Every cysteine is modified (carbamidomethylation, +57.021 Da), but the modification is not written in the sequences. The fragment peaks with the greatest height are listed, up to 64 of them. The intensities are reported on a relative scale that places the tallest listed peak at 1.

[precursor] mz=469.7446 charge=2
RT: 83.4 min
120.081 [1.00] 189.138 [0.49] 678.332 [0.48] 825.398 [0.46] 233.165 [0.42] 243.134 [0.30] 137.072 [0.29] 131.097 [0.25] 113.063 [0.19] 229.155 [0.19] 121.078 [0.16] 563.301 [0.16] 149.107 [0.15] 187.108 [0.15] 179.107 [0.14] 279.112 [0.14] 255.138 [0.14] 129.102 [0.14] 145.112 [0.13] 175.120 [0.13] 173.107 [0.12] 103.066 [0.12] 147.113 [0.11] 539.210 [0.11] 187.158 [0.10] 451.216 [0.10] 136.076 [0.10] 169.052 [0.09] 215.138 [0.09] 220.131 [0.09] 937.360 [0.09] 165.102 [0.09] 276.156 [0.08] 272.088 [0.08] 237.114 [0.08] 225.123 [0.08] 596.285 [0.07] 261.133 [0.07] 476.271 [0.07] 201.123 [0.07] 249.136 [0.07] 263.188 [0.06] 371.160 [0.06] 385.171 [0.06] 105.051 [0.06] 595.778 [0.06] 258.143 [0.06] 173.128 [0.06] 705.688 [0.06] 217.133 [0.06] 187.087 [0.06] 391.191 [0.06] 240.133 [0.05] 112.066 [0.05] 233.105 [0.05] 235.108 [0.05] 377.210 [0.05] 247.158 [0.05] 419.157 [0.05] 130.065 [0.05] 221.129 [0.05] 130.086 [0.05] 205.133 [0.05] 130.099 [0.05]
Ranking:
  IFDSSLEK - 99%
PTMs: none
Calculated mass: 937.4757 Da
Mass error: -1.1 ppm
Explained intensity: 35%
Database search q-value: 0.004
Protein match: peptidylprolyl isomerase (LOC112280945, A0A7I4FPX0)
Residues: 139-146
Precursor neutral mass: 937.475 Da
Peak assignments:
120.08 Imm-F
678.33 y6
825.40 y7
233.17 a2
563.30 y5
129.10 y1-H2O
147.11 y1
276.16 y2
476.27 y4
258.14 y2-H2O
130.09 y1-NH3

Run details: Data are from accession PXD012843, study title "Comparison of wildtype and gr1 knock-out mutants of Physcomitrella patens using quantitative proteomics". The analysed material came from Physcomitrium patens. Conditions of this sample: material: protonema; treatment: low light; mixed genotypes: wild type background (plastid roGFP2 sensor line) and gr1 knockout. Digested with trypsin. Data were collected with HCD fragmentation on Q Exactive.